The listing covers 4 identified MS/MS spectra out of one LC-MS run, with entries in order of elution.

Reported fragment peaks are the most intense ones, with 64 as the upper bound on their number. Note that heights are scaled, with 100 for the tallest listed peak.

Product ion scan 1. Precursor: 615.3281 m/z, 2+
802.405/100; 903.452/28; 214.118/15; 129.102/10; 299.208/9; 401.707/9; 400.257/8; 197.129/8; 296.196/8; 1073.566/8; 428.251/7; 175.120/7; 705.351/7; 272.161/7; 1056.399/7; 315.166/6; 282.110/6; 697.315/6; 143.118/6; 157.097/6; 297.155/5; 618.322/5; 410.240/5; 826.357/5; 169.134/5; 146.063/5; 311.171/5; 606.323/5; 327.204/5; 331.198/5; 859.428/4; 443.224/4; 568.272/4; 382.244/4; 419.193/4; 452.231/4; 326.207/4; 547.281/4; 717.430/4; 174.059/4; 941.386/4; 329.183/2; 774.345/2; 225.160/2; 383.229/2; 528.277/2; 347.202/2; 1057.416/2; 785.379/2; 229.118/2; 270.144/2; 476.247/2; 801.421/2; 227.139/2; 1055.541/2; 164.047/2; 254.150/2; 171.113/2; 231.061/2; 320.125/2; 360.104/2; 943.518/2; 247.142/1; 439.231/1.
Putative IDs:
* GVGLTPSAAQ(deam)TAR (0.99)
Molecular formula: C51H88N16O19
Monoisotopic mass: 1228.6412 Da
Precursor mass error: +0.4 ppm
Explained intensity: 67%
Protein match: Lymphotoxin-alpha (LTA, P01374)
Protein positions: 37-49
Ions assigned: 129.102 -> a2, 143.118 -> int(GL-28), 157.097 -> b2, 171.113 -> int(GL), 175.120 -> y1, 214.118 -> b3, 254.150 -> int(GLT-18), 272.161 -> int(GLT), 299.208 -> a4, 327.204 -> b4, 347.202 -> y3, 400.257 -> a5, 401.707 -> y8^2+, 410.240 -> b5-18, 428.251 -> b5, 443.224 -> y9-18^2+, 452.231 -> y9^2+, 476.247 -> y4, 528.277 -> y11-18^2+, 547.281 -> y5, 606.323 -> parent-18^2+, 618.322 -> y6, 705.351 -> y7, 785.379 -> y8-17, 802.405 -> y8, 903.452 -> y9, 1055.541 -> b12, 1073.566 -> y11

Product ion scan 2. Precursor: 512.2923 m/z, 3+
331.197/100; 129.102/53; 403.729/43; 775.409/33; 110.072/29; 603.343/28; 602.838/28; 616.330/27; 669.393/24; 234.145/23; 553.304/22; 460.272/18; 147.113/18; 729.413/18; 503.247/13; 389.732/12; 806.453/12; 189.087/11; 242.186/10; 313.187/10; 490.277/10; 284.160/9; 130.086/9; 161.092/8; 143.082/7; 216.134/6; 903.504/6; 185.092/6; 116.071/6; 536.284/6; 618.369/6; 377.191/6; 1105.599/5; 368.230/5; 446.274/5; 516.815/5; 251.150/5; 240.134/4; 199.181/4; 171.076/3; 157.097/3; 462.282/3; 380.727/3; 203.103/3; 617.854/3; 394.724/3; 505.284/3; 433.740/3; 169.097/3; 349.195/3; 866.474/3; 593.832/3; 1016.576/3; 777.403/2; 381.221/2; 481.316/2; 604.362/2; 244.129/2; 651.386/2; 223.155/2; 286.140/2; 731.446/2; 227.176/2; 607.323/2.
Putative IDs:
* STLKPAAHLIGDPSK (0.99)
Molecular formula: C68H115N19O21
Monoisotopic mass: 1533.8515 Da
Precursor mass error: +2.3 ppm
Explained intensity: 84%
Protein match: Lymphotoxin-alpha (LTA, P01374)
Protein positions: 59-73
Ions assigned: 110.072 -> Imm-H, 129.102 -> y1-18, 130.086 -> y1-17, 143.082 -> int(AA), 147.113 -> y1, 157.097 -> y3-18^2+, 161.092 -> a2, 169.097 -> int(PA), 171.076 -> b2-18, 185.092 -> int(PS), 189.087 -> b2, 199.181 -> int(LI-28), 216.134 -> y2-18, 223.155 -> int(HL-28), 227.176 -> int(LI), 234.145 -> y2, 240.134 -> int(PAA), 242.186 -> int(LK), 251.150 -> int(HL), 284.160 -> b3-18, 286.140 -> int(IGD), 313.187 -> y3-18, 331.197 -> y3, 368.230 -> int(KPAA), 377.191 -> int(PAAH), 394.724 -> b8-18^2+, 403.729 -> b8^2+, 433.740 -> y8^2+, 460.272 -> b9^2+, 490.277 -> int(PAAHL), 503.247 -> y5, 516.815 -> b10^2+, 553.304 -> y11^2+, 593.832 -> b12-18^2+, 602.838 -> b12^2+, 603.343 -> b12^2+ iso1, 616.330 -> y6, 651.386 -> b7-18, 669.393 -> b7, 729.413 -> y7, 806.453 -> b8, 866.474 -> y8, 1105.599 -> y11

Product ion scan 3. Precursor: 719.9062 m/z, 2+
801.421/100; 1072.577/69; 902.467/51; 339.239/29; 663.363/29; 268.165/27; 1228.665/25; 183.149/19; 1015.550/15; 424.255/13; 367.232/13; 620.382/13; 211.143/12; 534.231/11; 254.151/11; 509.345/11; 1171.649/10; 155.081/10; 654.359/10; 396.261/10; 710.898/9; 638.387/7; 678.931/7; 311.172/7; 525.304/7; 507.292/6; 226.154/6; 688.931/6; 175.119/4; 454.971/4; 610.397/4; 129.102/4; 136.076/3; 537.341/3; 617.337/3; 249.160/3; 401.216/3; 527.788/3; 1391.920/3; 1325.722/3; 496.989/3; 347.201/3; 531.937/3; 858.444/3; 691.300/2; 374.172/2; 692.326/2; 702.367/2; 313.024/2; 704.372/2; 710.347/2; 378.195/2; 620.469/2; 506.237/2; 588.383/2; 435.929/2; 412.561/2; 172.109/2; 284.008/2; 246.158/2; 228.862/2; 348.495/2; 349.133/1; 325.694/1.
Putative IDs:
* LPGVGLTPSAAQTAR (0.99)
Molecular formula: C62H107N19O20
Monoisotopic mass: 1437.7940 Da
Precursor mass error: +2.7 ppm
Explained intensity: 85%
Protein match: Lymphotoxin-alpha (LTA, P01374)
Protein positions: 35-49
Ions assigned: 155.081 -> int(PG), 175.119 -> y1, 183.149 -> a2, 211.143 -> b2, 246.158 -> y2, 254.151 -> int(PGV), 268.165 -> b3, 311.172 -> int(PGVG), 339.239 -> a4, 347.201 -> y3, 367.232 -> b4, 396.261 -> a5, 401.216 -> y8^2+, 424.255 -> b5, 509.345 -> a6, 525.304 -> int(PGVGLT), 527.788 -> y11-18^2+, 537.341 -> b6, 610.397 -> a7, 617.337 -> y6, 620.382 -> b7-18, 638.387 -> b7, 654.359 -> y14-18^2+, 663.363 -> y14^2+, 704.372 -> y7, 710.898 -> parent-18^2+, 801.421 -> y8, 902.467 -> y9, 1015.550 -> y10, 1072.577 -> y11, 1171.649 -> y12, 1228.665 -> y13, 1325.722 -> y14

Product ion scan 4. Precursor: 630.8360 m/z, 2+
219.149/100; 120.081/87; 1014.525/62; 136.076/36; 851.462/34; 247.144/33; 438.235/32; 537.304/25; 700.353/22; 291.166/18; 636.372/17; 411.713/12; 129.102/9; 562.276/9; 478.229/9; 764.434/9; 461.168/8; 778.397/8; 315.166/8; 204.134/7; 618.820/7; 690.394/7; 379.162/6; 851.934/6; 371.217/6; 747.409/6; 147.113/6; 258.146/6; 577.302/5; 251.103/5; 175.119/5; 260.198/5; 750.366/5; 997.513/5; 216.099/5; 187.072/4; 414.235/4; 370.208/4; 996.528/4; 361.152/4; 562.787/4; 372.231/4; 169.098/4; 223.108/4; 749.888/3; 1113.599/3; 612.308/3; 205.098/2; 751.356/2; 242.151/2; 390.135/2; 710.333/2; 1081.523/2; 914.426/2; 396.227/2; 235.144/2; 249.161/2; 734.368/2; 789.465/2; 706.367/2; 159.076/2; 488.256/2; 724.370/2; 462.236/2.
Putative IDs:
* FVYSQVVFSGK (0.99)
Molecular formula: C61H89N13O16
Monoisotopic mass: 1259.6550 Da
Precursor mass error: +1.9 ppm
Explained intensity: 75%
Protein match: Lymphotoxin-alpha (LTA, P01374)
Protein positions: 108-118
Ions assigned: 120.081 -> Imm-F, 129.102 -> y1-18, 136.076 -> Imm-Y, 147.113 -> y1, 204.134 -> y2, 216.099 -> int(SQ), 219.149 -> a2, 223.108 -> int(YS-28), 247.144 -> b2, 251.103 -> int(YS), 291.166 -> y3, 315.166 -> int(SQV), 361.152 -> int(YSQ-18), 379.162 -> int(YSQ), 414.235 -> int(SQVV), 438.235 -> y4, 478.229 -> int(VYSQ), 537.304 -> y5, 636.372 -> y6, 724.370 -> b6, 747.409 -> y7-17, 764.434 -> y7, 851.462 -> y8, 1014.525 -> y9, 1113.599 -> y10

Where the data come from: In terms of species, the sample is from Homo sapiens. Dissociation method: HCD.